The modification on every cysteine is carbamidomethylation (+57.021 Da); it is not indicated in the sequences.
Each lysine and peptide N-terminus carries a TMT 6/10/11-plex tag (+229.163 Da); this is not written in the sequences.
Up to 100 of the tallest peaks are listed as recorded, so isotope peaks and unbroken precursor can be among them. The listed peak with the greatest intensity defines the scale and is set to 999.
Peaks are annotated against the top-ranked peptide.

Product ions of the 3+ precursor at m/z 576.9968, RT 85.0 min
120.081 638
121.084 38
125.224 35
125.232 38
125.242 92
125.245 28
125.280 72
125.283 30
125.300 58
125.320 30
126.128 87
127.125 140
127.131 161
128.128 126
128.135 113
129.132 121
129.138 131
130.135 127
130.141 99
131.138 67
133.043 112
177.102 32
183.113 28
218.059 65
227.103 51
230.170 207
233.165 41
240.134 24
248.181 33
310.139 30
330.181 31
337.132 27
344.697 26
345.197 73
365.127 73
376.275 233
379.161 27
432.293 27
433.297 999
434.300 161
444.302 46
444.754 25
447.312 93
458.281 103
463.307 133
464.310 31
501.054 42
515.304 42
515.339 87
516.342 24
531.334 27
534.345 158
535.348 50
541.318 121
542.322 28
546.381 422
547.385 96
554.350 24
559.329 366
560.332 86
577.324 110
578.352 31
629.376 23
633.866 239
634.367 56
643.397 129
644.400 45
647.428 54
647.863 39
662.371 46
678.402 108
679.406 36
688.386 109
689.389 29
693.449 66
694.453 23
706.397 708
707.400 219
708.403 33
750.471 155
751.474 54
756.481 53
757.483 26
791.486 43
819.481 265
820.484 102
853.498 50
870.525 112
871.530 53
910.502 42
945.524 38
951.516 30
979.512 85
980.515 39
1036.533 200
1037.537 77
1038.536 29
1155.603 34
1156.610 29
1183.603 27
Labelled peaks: 376.275 (y1); 433.297 (y2); 546.381 (y3); 693.449 (y4); 750.471 (y5); 910.502 (y6); 345.197 (b1); 458.281 (b2); 559.329 (b3); 706.397 (b4); 819.481 (b5); 979.512 (b6); 1036.533 (b7); 1183.603 (b8); 541.318 (b3-H2O); 688.386 (b4-H2O); 531.334 (a3); 678.402 (a4); 791.486 (a5); 951.516 (a6); 1155.603 (a8); 218.059 (int. CG); 365.127 (int. CGF); 120.081 (F immonium); 133.043 (C(cam) immonium); 230.170 (cleaved tag); 126.128 (reporter); 127.125 (reporter); 127.131 (reporter); 128.128 (reporter); 128.135 (reporter); 129.132 (reporter); 129.138 (reporter); 130.135 (reporter); 130.141 (reporter); 131.138 (reporter); 121.084 (F immonium iso1); 434.300 (y2 iso1); 542.322 (b3-H2O iso1); 547.385 (y3 iso1); 560.332 (b3 iso1); 679.406 (a4 iso1); 689.389 (b4-H2O iso1); 694.453 (y4 iso1); 707.400 (b4 iso1); 708.403 (b4 iso2); 751.474 (y5 iso1); 820.484 (b5 iso1); 980.515 (b6 iso1); 1037.537 (b7 iso1); 1038.536 (b7 iso2); 1156.610 (a8 iso1)
Match: DLTFLCGFIGK
Estimated probability: 0.99
Modified residues: only the fixed ones | Theoretical neutral mass: 1727.9686 Da | Share of listed intensity explained: 74% | Cleavages seen: 10 of 10 | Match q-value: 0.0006 | Species: Gadus morhua
Probably mixed in: TLAQLNPETSLFIIASK (4+), giving 444.302 (b2); 463.307 (y2); 515.339 (b3); 534.345 (y3); 643.397 (b4); 647.428 (y4); 756.481 (b5); 870.525 (b6)

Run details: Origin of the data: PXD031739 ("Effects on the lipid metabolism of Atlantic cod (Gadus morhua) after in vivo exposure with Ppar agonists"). Species of origin: Gadus morhua. Sample conditions: material: liver. Digestion enzyme: trypsin. Fragmentation was carried out by HCD, with Q Exactive as the instrument.